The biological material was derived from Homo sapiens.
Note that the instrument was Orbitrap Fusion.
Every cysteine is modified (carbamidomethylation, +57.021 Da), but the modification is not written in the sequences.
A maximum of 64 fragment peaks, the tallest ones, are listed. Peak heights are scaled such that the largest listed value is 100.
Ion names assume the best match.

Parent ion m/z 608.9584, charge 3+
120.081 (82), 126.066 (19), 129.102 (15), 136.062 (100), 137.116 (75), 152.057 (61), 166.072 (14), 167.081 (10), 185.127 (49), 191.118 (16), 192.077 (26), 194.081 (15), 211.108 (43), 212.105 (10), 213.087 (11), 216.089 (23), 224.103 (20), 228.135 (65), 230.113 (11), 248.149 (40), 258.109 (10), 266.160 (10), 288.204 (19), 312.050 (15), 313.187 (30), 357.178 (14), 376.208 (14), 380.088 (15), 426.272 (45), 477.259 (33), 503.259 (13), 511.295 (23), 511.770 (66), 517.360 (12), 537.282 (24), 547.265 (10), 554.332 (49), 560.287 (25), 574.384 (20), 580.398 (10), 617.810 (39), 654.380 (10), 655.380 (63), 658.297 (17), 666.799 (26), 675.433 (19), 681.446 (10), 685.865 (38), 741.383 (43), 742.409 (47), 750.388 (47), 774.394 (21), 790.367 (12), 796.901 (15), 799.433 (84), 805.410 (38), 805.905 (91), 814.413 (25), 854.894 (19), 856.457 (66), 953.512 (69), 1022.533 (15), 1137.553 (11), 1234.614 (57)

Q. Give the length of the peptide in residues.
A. 16 amino acid residues.

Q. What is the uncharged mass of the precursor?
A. It is 1823.853 Da, since (m/z − 1.00728) × 3 gives that value.

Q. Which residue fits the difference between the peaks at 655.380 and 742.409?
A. Gap of 87.029 observed, consistent with residue mass 87.032 for serine (S).

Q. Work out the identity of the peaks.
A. 185.13 y1+ +R[Label:13C(6)15N(4)], 313.19 y2+ +Q, 426.27 y3+ +I, 554.33 y4+ +Q, 655.38 y5+ +T, 742.41 y6+ +S, 799.43 y7+ +G, 856.46 y8+ +G, 953.51 y9+ +P, 477.26 y9++, 666.80 y12++ +PDS[Phospho], 228.14 b2+ +VQ, 357.18 b3+ +E, 1022.53 y10-H3PO4+, 511.77 y10-H3PO4++, 1137.55 y11-H3PO4+, 1234.61 y12-H3PO4+, 617.81 y12-H3PO4++, 685.87 y13-H3PO4++, 750.39 y14-H3PO4++, 790.37 y14-H2O++, 814.41 y15-H3PO4++, 854.89 y15-NH3++, 211.11 b2-NH3+, 774.39 b7-H3PO4+, 212.11 internal PGG, 213.09 internal PD, 230.11 internal TQ, 248.15 internal EK[Label:13C(6)15N(2)]-H2O, 258.11 internal QE, 266.16 internal EK[Label:13C(6)15N(2)], 380.09 internal PDS[Phospho]

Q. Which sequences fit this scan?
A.
1) VQEK[Label:13C(6)15N(2)]PDS[Phospho]PGGSTQIQR[Label:13C(6)15N(4)], probability 99%

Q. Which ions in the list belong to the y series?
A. y1, y2, y3, y4, y5, y6, y7, y8, y9 and y12.

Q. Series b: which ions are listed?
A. b2 and b3.

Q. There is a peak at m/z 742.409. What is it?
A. Identity of m/z 742.409: y6+ - the last 6 residues (STQIQR), charge 1+.

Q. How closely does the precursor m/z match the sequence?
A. Theoretical m/z = 608.9584, thus error = 0.0 ppm.